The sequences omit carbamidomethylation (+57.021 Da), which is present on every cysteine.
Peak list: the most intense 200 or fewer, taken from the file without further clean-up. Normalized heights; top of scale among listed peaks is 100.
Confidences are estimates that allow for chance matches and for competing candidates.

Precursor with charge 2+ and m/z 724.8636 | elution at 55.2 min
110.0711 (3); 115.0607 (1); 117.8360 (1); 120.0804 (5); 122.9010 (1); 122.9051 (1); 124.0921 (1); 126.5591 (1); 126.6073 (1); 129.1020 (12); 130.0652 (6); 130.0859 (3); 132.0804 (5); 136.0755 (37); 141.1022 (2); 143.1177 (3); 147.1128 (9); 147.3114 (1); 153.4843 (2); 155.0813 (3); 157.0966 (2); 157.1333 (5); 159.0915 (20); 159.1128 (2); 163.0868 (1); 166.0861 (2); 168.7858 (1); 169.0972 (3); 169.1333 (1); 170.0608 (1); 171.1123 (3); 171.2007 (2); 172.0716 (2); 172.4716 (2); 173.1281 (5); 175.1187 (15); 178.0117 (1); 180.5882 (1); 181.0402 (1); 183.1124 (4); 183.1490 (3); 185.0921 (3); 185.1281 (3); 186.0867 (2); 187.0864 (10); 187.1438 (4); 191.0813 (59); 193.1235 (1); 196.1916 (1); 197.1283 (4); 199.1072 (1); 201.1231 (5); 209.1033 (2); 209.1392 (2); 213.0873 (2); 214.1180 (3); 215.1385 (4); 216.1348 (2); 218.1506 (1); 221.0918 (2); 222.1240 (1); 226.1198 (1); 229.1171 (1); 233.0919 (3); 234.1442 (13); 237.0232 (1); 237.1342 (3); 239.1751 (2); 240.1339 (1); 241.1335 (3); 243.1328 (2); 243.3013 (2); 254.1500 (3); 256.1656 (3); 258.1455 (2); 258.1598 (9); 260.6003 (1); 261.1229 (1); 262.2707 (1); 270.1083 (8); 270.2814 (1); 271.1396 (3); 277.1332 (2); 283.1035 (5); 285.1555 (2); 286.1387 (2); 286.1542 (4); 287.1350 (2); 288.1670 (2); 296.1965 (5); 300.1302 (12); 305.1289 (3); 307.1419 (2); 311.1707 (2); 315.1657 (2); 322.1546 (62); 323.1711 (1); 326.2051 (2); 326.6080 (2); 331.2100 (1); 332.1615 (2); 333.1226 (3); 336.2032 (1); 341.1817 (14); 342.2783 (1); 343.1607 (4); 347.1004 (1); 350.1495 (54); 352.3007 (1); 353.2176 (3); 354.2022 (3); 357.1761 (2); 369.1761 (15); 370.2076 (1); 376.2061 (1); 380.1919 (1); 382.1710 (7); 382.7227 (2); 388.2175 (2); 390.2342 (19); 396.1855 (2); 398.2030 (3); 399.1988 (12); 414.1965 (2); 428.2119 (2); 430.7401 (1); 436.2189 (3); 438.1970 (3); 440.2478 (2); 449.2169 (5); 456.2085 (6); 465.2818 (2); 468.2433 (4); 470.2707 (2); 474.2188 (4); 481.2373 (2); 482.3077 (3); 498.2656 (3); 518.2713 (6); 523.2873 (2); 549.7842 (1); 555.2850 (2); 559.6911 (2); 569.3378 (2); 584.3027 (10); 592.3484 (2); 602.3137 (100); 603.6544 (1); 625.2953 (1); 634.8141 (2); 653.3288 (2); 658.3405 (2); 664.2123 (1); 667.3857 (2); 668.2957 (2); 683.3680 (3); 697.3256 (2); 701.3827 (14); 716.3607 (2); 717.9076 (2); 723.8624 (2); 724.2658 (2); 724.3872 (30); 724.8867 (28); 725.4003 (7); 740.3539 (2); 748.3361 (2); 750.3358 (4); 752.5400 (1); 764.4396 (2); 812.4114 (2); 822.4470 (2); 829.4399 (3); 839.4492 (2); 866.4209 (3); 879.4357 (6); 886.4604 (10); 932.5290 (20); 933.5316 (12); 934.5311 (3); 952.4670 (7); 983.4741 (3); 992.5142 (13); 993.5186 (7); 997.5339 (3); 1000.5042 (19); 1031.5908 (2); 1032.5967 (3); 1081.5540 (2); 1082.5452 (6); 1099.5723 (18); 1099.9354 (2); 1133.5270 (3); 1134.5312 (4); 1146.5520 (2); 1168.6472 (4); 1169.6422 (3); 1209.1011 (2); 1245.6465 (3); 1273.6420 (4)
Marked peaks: y1 +K = 147.1128 | y2 +S = 234.1442 | y4 +GV = 390.2342 | y6 +PD = 602.3137 | y7 +V = 701.3827 | y8 +Q = 829.4399 | y9 +G = 886.4604 | y10 +N = 1000.5042 | y11 +V = 1099.5723 | b2 +YW = 350.1495 | b3 +V = 449.2169 | b6 +NGQ = 748.3361 | y1-H2O = 129.1020 | y1-NH3 = 130.0859 | y2-H2O = 216.1348 | y6-H2O = 584.3027 | y7-H2O = 683.3680 | y8-NH3 = 812.4114 | y10-NH3 = 983.4741 | y11-H2O = 1081.5540 | y11-NH3 = 1082.5452 | y12-NH3 2+ = 634.8141 | a2 = 322.1546 | internal-GV = 157.0966 | internal-VP-CO = 169.1333 | internal-NG = 172.0716 | internal-PD-CO = 185.0921 | internal-GQ = 186.0867 | internal-VP = 197.1283 | internal-PD = 213.0873 | internal-VN = 214.1180 | internal-WV-CO = 258.1598 | internal-PDG = 270.1083 | internal-VNG = 271.1396 | internal-GQV = 285.1555 | internal-WV = 286.1542 | internal-NGQ = 300.1302 | internal-VPDG = 369.1761 | internal-VNGQ = 399.1988 | internal-PDGVS = 456.2085 | Imm-Y = 136.0755 | Imm-W = 159.0915
Sequence: YWVNGQVPDGVSK (99%)
PTMs: none
Molecular formula: C66H97N17O20
Calculated mass: 1447.7096 Da
Error: +2.1 ppm
Backbone bonds with an ion: 9 of 12
Protein: Apolipoprotein B-100 (APOB, P04114)
Residues: 720-732
Species: Homo sapiens
Neutral mass: 1447.713 Da
Residues whose order the peaks leave open: Y1-W2, P8-D9, G10-V11

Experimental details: This sample is of Homo sapiens origin. Conditions of this sample: clinical group: histologically normal; time: adult; material: gallbladder; extract: basic reversed-phase peptide fractionation; method: basic reversed-phase fractionation, LTQ Orbitrap Elite; fraction: 11. The technique used to fragment the peptides was HCD.